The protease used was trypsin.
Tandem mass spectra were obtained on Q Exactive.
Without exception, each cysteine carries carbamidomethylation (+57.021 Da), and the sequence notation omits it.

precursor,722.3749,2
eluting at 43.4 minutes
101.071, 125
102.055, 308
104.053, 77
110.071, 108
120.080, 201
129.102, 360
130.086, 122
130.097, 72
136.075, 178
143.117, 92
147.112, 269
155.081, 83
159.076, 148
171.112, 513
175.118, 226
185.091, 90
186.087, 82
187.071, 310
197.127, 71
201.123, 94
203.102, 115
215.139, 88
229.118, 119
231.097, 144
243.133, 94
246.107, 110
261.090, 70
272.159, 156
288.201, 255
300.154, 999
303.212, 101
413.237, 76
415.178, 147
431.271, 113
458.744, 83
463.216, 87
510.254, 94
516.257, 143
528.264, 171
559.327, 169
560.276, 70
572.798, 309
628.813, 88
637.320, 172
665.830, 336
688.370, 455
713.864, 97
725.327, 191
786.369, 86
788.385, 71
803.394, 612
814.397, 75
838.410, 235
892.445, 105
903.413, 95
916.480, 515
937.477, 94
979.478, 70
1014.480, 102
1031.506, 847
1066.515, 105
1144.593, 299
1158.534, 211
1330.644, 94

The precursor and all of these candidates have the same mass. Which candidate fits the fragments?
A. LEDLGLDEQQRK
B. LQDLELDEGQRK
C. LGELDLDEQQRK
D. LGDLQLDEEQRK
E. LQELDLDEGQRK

LGELDLDEQQRK, labeled C. Ion matches (b and y): 12 for A, 5 for B, 19 for C, 7 for D and 5 for E.

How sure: 0.99
Peaks accounted for: b3 = 300.15, y8 = 1031.51, y6 = 803.39, y7 = 916.48, b2 = 171.11, y5 = 688.37, y1-18 = 129.10, y11^2+ = 665.83, GE internal = 187.07, y9^2+ = 572.80, E immonium = 102.06, y9 = 1144.59, y1 = 147.11, y10^2+ = 637.32, b5 = 528.26, y4 = 559.33, a3 = 272.16, GE-28 internal = 159.08, GELD internal = 415.18, y8^2+ = 516.26, Q immonium = 101.07, y1-17 = 130.09, LD internal = 229.12, y3 = 431.27, y8-17 = 1014.48, y2 = 303.21, precursor-17^2+ = 713.86, LD-28 internal = 201.12, b5-18 = 510.25, EL internal = 243.13, y11 = 1330.64, a2 = 143.12, y10-17^2+ = 628.81, EL-28 internal = 215.14, y6-17 = 786.37, y7^2+ = 458.74, b4 = 413.24